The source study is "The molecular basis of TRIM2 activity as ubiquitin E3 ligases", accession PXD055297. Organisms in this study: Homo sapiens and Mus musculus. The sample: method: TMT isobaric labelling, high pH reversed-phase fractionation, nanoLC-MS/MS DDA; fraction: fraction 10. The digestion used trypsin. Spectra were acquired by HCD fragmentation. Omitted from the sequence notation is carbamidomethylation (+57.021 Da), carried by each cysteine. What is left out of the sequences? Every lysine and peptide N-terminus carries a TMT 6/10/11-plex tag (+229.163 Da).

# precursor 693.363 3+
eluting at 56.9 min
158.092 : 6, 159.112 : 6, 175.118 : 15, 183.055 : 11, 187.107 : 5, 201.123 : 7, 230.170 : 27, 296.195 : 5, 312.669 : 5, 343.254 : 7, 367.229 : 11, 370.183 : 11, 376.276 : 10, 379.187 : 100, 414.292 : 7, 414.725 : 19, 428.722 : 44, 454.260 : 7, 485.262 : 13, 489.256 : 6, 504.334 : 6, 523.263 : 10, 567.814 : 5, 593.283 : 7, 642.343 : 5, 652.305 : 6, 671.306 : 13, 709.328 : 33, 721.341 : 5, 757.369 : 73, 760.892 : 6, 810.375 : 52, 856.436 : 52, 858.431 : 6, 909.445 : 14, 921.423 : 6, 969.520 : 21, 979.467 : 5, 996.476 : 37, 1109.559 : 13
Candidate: HSSTDVLLSVTGEQYGR, probability 99%
Chemical formula: C86[13C]4H145N24[15N]O31; Theoretical neutral mass: 2077.0643 Da; Explained intensity: 82%; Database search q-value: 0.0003; Protein: Stromal cell-derived factor 2 (Sdf2, Q9DCT5); Residues: 152-168; Organism: Mus musculus; Observed mass: 2077.067 Da
Explained peaks:
158.092 : 6 = y1-17, 159.112 : 6 = internal SV-28, 175.118 : 15 = y1, 183.055 : 11 = unknown, 187.107 : 5 = internal SV, 201.123 : 7 = internal LS, 230.170 : 27 = whole tag, 296.195 : 5 = unknown, 312.669 : 5 = b4-18^2, 343.254 : 7 = unknown, 367.229 : 11 = b1, 370.183 : 11 = b5-18^2, 376.276 : 10 = unknown, 379.187 : 100 = b5^2, 414.292 : 7 = unknown, 414.725 : 19 = unknown, 428.722 : 44 = b6^2, 454.260 : 7 = b2, 485.262 : 13 = b7^2, 489.256 : 6 = unknown, 504.334 : 6 = unknown, 523.263 : 10 = y4, 567.814 : 5 = unknown, 593.283 : 7 = unknown, 642.343 : 5 = b4, 652.305 : 6 = y5, 671.306 : 13 = unknown, 709.328 : 33 = y6, 721.341 : 5 = unknown, 757.369 : 73 = b5, 760.892 : 6 = unknown, 810.375 : 52 = y7, 856.436 : 52 = b6, 858.431 : 6 = unknown, 909.445 : 14 = y8, 921.423 : 6 = unknown, 969.520 : 21 = b7, 979.467 : 5 = unknown, 996.476 : 37 = y9, 1109.559 : 13 = y10